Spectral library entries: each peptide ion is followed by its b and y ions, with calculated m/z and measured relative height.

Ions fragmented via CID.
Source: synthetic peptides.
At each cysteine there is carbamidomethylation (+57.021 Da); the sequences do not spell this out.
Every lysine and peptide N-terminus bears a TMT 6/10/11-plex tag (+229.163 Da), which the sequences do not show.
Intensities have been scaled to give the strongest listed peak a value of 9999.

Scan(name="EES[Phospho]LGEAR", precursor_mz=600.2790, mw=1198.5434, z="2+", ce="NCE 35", peak_list=[(175.119,900,"y(1)"),(246.156,9999,"y(2)"),(273.156,300,"y(5)²⁺"),(359.213,1400,"b(1)"),(375.199,1100,"y(3)"),(421.176,200,"y(7)²⁺"),(432.220,2099,"y(4)"),(488.255,2600,"b(2)"),(545.304,7299,"y(5)"),(655.254,300,"b(3)"),(712.303,1300,"y(6)"),(768.338,300,"b(4)"),(825.359,700,"b(5)"),(841.345,500,"y(7)"),(954.402,5400,"b(6)"),(1025.439,1400,"b(7)")])

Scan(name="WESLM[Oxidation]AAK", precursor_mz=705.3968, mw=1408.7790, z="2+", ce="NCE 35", peak_list=[(376.276,4399,"y(1)"),(416.250,3999,"b(1)"),(447.313,3701,"y(2)"),(518.350,5297,"y(3)"),(545.292,9999,"b(2)"),(632.324,5698,"b(3)"),(665.385,2300,"y(4)"),(745.408,5497,"b(4)"),(778.469,1300,"y(5)"),(865.501,5800,"y(6)"),(892.444,2300,"b(5)"),(963.481,2300,"b(6)"),(994.544,3401,"y(7)"),(1034.518,3100,"b(7)")])

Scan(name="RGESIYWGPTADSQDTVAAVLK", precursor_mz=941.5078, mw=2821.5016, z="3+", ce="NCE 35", peak_list=[(376.276,3022,"y(1)"),(386.271,233,"b(1)"),(468.261,465,"b(6)²⁺"),(489.360,3720,"y(2)"),(561.301,465,"b(7)²⁺"),(572.335,465,"b(3)"),(587.356,233,"y(9)²⁺"),(588.428,2558,"y(3)"),(589.811,1860,"b(8)²⁺"),(659.465,3488,"y(4)"),(688.862,698,"b(10)²⁺"),(723.904,465,"y(12)²⁺"),(724.380,698,"b(11)²⁺"),(730.502,5580,"y(5)"),(772.451,1395,"b(5)"),(774.428,233,"y(13)²⁺"),(781.894,9999,"b(12)²⁺"),(822.954,465,"y(14)²⁺"),(825.410,465,"b(13)²⁺"),(829.571,1163,"y(6)"),(851.465,1395,"y(15)²⁺"),(889.439,1628,"b(14)²⁺"),(930.619,3257,"y(7)"),(944.504,233,"y(16)²⁺"),(946.952,1628,"b(15)²⁺"),(997.476,2558,"b(16)²⁺"),(1026.036,930,"y(17)²⁺"),(1045.646,1163,"y(8)"),(1047.010,5580,"b(17)²⁺"),(1082.529,5117,"b(18)²⁺"),(1118.048,6279,"b(19)²⁺"),(1121.594,2558,"b(7)"),(1167.582,4419,"b(20)²⁺"),(1173.704,930,"y(9)"),(1178.616,1395,"b(8)"),(1224.124,1395,"b(21)²⁺"),(1260.736,3022,"y(10)"),(1375.763,930,"y(11)"),(1376.716,465,"b(10)"),(1446.800,233,"y(12)"),(1562.780,465,"b(12)"),(1701.922,233,"y(15)")])

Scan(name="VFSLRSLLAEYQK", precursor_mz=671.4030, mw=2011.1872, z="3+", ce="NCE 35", peak_list=[(252.671,125,"y(2)²⁺"),(329.239,1625,"b(1)"),(376.276,4499,"y(1)"),(416.766,2125,"b(5)²⁺"),(460.282,875,"b(6)²⁺"),(476.307,875,"b(2)"),(490.784,125,"y(6)²⁺"),(504.334,3374,"y(2)"),(516.824,1000,"b(7)²⁺"),(563.339,1250,"b(3)"),(573.366,2749,"b(8)²⁺"),(608.884,2375,"b(9)²⁺"),(673.406,1000,"b(10)²⁺"),(676.423,750,"b(4)"),(725.435,500,"y(10)²⁺"),(754.937,2500,"b(11)²⁺"),(768.951,1500,"y(11)²⁺"),(796.440,2876,"y(4)"),(818.967,3249,"b(12)²⁺"),(832.524,250,"b(5)"),(842.485,9999,"y(12)²⁺"),(867.477,3874,"y(5)"),(919.556,3249,"b(6)"),(980.561,1374,"y(6)"),(1032.640,375,"b(7)"),(1093.646,625,"y(7)"),(1145.724,625,"b(8)"),(1180.677,1125,"y(8)"),(1216.761,500,"b(9)"),(1345.804,875,"b(10)"),(1508.867,375,"b(11)"),(1636.926,250,"b(12)")])

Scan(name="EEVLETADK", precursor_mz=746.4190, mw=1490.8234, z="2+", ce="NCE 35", peak_list=[(359.213,2199,"b(1)"),(376.276,9101,"y(1)"),(488.255,5297,"b(2)"),(491.303,1200,"y(2)"),(562.340,1600,"y(3)"),(587.324,5000,"b(3)"),(663.387,4599,"y(4)"),(700.408,3999,"b(4)"),(792.430,3100,"y(5)"),(829.450,5400,"b(5)"),(905.514,4899,"y(6)"),(930.498,1800,"b(6)"),(1001.535,1100,"b(7)"),(1004.583,3100,"y(7)"),(1116.562,9999,"b(8)"),(1133.625,2199,"y(8)")])

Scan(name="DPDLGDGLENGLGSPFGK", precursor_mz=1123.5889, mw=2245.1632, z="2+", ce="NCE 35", peak_list=[(345.197,1800,"b(1)"),(376.276,300,"y(1)"),(433.297,800,"y(2)"),(442.250,100,"b(2)"),(557.277,4399,"b(3)"),(580.366,200,"y(3)"),(670.361,800,"b(4)"),(677.418,3899,"y(4)"),(727.382,400,"b(5)"),(764.450,1000,"y(5)"),(821.472,2600,"y(6)"),(842.409,9999,"b(6)"),(899.431,400,"b(7)"),(934.556,600,"y(7)"),(951.494,800,"y(17)²⁺"),(991.577,1999,"y(8)"),(1012.515,900,"b(8)"),(1105.620,1600,"y(9)"),(1141.557,1000,"b(9)"),(1234.663,1000,"y(10)"),(1255.600,800,"b(10)"),(1312.622,500,"b(11)"),(1347.747,200,"y(11)"),(1404.768,8500,"y(12)"),(1425.706,1100,"b(12)"),(1482.727,500,"b(13)"),(1519.795,300,"y(13)"),(1569.759,1000,"b(14)"),(1576.817,900,"y(14)"),(1689.901,2199,"y(15)"),(1813.881,300,"b(16)"),(1870.902,200,"b(17)"),(1901.981,2099,"y(17)")])

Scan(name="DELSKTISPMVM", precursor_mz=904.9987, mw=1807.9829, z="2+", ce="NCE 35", peak_list=[(345.197,800,"b(1)"),(474.240,900,"b(2)"),(477.220,900,"y(4)"),(564.252,500,"y(5)"),(566.834,2500,"b(6)²⁺"),(587.324,800,"b(3)"),(623.376,3401,"b(7)²⁺"),(666.892,9301,"b(8)²⁺"),(674.356,400,"b(4)"),(715.419,900,"b(9)²⁺"),(732.904,100,"y(11)²⁺"),(778.384,100,"y(7)"),(780.939,9999,"b(10)²⁺"),(830.473,9198,"b(11)²⁺"),(1031.614,600,"b(5)"),(1132.661,900,"b(6)"),(1135.642,400,"y(8)"),(1222.674,600,"y(9)"),(1245.745,1999,"b(7)"),(1332.777,3000,"b(8)"),(1335.758,500,"y(10)"),(1464.800,600,"y(11)"),(1560.871,100,"b(10)")])

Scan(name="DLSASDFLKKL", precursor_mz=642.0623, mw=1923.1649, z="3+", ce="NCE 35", peak_list=[(345.197,1400,"b(1)"),(423.812,400,"y(3)²⁺"),(458.281,600,"b(2)"),(480.355,500,"y(4)²⁺"),(489.360,1000,"y(2)"),(545.313,600,"b(3)"),(553.889,9999,"y(5)²⁺"),(611.402,400,"y(6)²⁺"),(616.350,400,"b(4)"),(654.918,400,"y(7)²⁺"),(690.437,700,"y(8)²⁺"),(703.382,400,"b(5)"),(718.414,1300,"b(9)²⁺"),(733.953,1899,"y(9)²⁺"),(790.495,2800,"y(10)²⁺"),(818.409,6801,"b(6)"),(846.618,400,"y(3)"),(959.702,200,"y(4)"),(965.478,400,"b(7)"),(1078.562,300,"b(8)")])